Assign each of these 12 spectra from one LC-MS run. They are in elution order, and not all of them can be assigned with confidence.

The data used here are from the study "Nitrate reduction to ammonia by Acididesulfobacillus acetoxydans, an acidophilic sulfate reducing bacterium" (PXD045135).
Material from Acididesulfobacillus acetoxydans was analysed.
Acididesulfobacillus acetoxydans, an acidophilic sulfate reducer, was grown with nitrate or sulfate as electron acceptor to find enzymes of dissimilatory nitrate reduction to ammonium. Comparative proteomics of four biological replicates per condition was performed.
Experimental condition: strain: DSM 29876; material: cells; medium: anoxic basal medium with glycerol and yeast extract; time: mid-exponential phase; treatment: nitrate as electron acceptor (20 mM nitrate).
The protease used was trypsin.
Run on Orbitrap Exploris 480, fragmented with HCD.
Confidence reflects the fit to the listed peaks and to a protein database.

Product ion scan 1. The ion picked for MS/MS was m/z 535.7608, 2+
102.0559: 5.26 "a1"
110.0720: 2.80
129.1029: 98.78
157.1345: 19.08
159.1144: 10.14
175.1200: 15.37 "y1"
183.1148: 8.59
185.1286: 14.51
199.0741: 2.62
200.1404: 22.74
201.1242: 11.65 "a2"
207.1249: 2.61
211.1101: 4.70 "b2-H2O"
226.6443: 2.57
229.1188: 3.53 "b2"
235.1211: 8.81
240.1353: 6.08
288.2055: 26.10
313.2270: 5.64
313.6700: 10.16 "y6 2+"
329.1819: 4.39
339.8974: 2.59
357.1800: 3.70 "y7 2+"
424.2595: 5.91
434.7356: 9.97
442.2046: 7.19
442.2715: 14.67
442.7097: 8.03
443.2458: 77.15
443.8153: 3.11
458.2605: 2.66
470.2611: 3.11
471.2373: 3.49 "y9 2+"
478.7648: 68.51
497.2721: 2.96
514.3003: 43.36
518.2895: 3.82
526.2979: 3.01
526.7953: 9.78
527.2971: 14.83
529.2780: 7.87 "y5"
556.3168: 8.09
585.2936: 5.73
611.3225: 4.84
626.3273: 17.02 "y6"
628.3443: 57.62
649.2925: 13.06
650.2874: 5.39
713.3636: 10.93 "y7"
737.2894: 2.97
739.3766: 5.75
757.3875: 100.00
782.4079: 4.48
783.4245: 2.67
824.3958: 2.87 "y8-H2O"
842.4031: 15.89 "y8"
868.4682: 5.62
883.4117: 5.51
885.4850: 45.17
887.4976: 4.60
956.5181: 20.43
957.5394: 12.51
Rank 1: EVESPPAGER
Estimated confidence: 0.90
Mods: none
Error: +2.8 ppm
Matched intensity: 12%
Protein's organism: Acididesulfobacillus acetoxydans
Another precursor seems to contribute: IAKENPELR (2+), giving 185.1286 b2, 288.2055 y2, 313.2270 b3, 514.3003 y4, 628.3443 y5, 757.3875 y6, 782.4079 b7, 885.4850 y7, 956.5181 y8

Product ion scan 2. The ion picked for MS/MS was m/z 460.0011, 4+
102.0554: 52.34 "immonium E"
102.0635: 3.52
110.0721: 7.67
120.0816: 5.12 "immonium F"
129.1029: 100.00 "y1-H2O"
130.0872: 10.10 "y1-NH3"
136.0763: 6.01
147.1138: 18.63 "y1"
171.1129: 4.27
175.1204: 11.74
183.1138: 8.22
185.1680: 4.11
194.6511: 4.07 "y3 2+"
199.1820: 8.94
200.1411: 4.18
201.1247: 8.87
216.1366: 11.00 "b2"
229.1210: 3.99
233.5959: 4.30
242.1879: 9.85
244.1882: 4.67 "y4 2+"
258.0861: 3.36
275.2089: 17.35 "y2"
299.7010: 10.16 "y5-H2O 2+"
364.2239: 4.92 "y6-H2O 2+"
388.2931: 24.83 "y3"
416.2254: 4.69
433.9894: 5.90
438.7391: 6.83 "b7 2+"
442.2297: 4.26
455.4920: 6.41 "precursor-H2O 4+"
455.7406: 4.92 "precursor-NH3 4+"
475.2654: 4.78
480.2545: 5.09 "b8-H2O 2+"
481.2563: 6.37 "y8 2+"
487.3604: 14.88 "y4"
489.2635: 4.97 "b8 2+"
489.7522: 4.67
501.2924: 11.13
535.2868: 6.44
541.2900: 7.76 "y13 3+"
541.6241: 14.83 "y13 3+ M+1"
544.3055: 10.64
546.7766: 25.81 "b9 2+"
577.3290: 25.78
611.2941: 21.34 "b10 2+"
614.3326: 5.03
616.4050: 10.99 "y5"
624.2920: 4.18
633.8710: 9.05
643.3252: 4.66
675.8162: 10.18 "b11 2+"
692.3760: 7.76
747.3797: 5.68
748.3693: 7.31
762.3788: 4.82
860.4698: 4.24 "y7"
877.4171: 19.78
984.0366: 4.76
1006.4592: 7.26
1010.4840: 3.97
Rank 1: SKEFRDLTDEEVLKK
Estimated confidence: 0.99
Mods: none
Error: +6.7 ppm
Matched intensity: 62%
Protein's organism: Acididesulfobacillus acetoxydans

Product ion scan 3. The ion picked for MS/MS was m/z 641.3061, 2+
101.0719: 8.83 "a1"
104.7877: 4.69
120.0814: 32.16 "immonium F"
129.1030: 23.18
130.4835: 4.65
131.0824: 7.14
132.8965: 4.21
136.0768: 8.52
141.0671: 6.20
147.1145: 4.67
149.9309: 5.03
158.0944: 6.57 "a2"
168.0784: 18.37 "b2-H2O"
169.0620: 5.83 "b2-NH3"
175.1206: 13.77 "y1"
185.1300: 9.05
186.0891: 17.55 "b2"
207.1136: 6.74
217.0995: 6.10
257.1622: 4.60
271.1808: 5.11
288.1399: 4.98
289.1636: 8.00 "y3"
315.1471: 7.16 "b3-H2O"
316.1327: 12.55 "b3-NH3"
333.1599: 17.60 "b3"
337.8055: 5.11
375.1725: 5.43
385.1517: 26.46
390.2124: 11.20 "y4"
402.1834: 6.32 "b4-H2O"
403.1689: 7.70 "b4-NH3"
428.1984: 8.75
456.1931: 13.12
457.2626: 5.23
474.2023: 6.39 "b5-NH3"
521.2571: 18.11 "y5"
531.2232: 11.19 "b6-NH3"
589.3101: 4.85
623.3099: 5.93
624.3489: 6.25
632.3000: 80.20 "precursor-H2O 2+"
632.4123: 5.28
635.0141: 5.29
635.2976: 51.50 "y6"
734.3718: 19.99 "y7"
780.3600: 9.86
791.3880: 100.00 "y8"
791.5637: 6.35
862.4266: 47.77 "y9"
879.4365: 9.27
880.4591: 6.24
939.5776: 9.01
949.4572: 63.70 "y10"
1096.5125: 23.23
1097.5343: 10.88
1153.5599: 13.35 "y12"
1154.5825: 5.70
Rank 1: QGFSAGVNMTGGR
Estimated confidence: 0.99
Mods: none
Error: +3.5 ppm
Matched intensity: 68%
Protein's organism: Acididesulfobacillus acetoxydans

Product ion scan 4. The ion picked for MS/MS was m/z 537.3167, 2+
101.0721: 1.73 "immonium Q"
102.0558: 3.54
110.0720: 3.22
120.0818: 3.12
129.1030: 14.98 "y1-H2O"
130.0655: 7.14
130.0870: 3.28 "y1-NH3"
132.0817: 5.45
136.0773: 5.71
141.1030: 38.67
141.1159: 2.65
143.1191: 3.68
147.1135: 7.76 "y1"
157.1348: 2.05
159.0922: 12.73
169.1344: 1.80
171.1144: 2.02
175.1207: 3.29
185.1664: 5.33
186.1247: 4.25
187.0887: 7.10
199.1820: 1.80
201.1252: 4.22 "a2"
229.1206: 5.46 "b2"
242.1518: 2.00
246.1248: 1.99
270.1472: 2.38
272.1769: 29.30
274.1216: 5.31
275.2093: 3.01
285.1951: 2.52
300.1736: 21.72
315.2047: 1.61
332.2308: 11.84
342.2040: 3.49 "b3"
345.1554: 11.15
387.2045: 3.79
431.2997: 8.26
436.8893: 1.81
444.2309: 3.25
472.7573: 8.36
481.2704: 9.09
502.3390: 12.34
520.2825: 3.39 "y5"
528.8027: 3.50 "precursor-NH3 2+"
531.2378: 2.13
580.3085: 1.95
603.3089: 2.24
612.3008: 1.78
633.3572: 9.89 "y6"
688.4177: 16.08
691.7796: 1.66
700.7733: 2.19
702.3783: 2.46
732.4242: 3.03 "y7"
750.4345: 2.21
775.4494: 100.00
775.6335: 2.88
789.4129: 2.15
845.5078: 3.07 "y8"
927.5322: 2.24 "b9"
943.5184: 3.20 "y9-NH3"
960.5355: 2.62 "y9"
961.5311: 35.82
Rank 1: IDLVLTGSQK
Estimated confidence: 0.90
Mods: none
Error: +5.6 ppm
Matched intensity: 14%
Protein's organism: Acididesulfobacillus acetoxydans

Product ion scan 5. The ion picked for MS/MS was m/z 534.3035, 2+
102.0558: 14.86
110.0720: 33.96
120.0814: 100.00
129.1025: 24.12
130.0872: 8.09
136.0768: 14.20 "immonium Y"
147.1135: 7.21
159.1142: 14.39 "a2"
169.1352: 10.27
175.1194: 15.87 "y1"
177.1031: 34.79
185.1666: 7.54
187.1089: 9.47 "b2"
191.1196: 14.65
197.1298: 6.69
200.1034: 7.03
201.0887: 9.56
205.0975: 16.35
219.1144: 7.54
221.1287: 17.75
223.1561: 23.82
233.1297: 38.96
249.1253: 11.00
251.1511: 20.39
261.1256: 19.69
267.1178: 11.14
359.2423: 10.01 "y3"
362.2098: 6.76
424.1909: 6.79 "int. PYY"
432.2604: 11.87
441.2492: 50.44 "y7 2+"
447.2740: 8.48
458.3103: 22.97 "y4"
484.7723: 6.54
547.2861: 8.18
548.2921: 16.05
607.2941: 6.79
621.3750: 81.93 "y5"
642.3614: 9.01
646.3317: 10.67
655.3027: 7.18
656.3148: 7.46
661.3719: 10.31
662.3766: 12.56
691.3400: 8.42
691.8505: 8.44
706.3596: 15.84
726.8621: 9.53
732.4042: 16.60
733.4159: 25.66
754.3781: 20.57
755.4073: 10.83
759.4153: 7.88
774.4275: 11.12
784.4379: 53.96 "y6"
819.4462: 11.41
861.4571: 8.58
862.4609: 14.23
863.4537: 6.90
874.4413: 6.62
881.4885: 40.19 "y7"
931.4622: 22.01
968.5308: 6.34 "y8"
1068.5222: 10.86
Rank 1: VSPYYVLAR
Estimated confidence: 0.99
Mods: none
Error: +10.6 ppm
Matched intensity: 29%
Protein's organism: Acididesulfobacillus acetoxydans

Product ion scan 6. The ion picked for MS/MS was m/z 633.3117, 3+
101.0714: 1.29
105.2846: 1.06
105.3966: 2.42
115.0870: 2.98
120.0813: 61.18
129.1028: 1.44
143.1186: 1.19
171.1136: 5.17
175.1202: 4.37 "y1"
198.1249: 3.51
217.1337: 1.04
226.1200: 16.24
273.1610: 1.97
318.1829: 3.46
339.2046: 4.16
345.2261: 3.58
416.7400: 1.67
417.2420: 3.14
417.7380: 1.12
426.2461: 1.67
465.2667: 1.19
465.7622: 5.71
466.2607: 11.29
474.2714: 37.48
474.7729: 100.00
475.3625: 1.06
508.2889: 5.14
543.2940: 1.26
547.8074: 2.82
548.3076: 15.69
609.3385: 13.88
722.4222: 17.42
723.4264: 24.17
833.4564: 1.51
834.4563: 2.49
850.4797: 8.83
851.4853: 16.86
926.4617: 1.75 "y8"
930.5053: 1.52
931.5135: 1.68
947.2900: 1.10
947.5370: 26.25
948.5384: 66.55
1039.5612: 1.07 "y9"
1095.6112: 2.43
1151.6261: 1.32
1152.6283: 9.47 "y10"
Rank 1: DANEAMNLLGLEDSHLR
Estimated confidence: 0.80
Competing matches: GLEDVNNYM[Oxidation]KNGMAAVR, 0.05
More than one peptide fits the precursor and some of the fragments.
Another precursor seems to contribute: LGFPQLTYGIR (2+), giving 171.1136 b2, 318.1829 b3, 345.2261 y3, 508.2889 y4, 543.2940 b5, 609.3385 y5, 722.4222 y6, 850.4797 y7, 947.5370 y8, 1151.6261 y10

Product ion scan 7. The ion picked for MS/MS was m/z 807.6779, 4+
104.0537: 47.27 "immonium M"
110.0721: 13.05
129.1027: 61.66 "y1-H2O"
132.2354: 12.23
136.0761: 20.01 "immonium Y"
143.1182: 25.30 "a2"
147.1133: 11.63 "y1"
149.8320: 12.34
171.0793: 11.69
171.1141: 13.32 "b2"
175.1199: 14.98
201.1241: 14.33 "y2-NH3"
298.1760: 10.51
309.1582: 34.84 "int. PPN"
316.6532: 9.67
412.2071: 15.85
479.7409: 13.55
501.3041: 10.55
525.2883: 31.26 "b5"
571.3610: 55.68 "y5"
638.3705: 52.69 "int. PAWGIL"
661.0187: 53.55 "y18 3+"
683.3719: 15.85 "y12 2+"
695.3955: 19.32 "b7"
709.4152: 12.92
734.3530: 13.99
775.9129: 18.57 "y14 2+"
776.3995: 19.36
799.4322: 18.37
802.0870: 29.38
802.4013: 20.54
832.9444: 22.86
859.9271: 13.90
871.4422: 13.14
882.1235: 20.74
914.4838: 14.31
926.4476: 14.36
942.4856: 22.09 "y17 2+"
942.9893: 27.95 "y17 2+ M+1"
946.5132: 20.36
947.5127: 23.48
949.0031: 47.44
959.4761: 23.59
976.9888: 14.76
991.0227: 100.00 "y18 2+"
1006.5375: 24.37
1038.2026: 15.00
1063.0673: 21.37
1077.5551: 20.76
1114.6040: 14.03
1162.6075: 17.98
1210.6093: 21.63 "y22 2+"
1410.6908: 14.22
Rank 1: AVPAWGILPPNMPGYLANPAGYKYDPQKAK
Estimated confidence: 0.90
Mods: none
Error: +5.8 ppm
Matched intensity: 52%
Protein's organism: Acididesulfobacillus acetoxydans

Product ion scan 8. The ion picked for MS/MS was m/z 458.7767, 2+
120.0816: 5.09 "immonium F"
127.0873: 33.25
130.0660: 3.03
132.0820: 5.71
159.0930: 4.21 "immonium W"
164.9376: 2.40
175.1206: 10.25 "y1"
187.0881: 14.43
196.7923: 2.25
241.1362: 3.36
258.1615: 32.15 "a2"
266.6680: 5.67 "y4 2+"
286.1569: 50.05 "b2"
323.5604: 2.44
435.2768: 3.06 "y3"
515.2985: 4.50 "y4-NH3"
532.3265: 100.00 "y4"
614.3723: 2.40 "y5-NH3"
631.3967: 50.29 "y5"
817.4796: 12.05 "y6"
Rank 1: VWVPFLR
Estimated confidence: 0.99
Mods: none
Error: +6.3 ppm
Matched intensity: 81%
Protein's organism: Acididesulfobacillus acetoxydans

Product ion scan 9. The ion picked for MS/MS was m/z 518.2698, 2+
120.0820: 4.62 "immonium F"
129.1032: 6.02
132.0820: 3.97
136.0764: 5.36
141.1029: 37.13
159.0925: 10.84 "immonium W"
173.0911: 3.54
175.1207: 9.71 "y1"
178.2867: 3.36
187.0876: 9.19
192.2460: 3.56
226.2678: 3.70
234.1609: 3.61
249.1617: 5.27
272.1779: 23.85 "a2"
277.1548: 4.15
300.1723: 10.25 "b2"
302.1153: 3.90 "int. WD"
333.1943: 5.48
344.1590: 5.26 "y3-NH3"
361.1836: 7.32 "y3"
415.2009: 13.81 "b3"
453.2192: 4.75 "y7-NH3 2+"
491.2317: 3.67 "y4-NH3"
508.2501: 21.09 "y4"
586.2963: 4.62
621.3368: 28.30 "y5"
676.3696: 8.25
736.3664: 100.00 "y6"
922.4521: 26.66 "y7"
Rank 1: LWDIFGER
Estimated confidence: 0.99
Mods: none
Error: +6.3 ppm
Matched intensity: 72%

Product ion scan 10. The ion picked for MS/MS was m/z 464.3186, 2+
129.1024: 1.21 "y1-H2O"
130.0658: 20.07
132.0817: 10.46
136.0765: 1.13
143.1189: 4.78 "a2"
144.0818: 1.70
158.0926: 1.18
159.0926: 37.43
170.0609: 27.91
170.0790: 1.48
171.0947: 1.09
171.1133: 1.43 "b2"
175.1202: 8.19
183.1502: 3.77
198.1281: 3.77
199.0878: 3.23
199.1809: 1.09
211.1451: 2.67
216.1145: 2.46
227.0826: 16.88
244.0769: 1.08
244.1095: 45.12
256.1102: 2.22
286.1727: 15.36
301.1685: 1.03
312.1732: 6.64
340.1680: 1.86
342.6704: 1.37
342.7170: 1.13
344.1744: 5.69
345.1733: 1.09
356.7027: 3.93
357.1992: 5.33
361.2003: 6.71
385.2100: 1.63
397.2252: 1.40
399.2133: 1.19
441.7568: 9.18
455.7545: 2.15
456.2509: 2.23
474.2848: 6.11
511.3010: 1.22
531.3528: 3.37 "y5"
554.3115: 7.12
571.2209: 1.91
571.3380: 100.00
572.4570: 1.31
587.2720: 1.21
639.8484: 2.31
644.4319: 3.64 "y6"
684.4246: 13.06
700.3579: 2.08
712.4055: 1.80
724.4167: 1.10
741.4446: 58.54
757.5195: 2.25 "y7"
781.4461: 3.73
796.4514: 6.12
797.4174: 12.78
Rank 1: GLILASLLK
Estimated confidence: 0.90
Mods: none
Error: +6.7 ppm
Matched intensity: 3%
Protein's organism: Acididesulfobacillus acetoxydans

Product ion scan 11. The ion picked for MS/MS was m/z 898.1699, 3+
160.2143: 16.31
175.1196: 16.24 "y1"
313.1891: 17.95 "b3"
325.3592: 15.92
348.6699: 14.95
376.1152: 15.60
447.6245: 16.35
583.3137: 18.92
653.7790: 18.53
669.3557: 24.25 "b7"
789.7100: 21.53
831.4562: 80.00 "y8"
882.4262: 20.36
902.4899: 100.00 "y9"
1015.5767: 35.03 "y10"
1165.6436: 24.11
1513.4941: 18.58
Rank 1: QALAEGVSPQAIINDGLIAGMNVVGVR
Estimated confidence: 0.90
Mods: none
Error: +18.6 ppm
Matched intensity: 58%
Protein's organism: Acididesulfobacillus acetoxydans

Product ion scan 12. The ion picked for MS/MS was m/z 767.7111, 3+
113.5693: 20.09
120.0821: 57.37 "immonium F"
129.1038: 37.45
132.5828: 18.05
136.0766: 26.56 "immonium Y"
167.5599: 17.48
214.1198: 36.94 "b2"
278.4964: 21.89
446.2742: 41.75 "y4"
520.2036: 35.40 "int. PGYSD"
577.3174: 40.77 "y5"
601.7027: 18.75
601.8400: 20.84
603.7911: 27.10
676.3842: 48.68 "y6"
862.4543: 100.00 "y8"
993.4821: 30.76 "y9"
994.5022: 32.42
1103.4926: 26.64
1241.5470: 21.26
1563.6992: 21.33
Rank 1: VNVLDTPGYSDFMGEVMSALR
Estimated confidence: 0.90
Mods: none
Error: +12.9 ppm
Matched intensity: 60%
Protein's organism: Acididesulfobacillus acetoxydans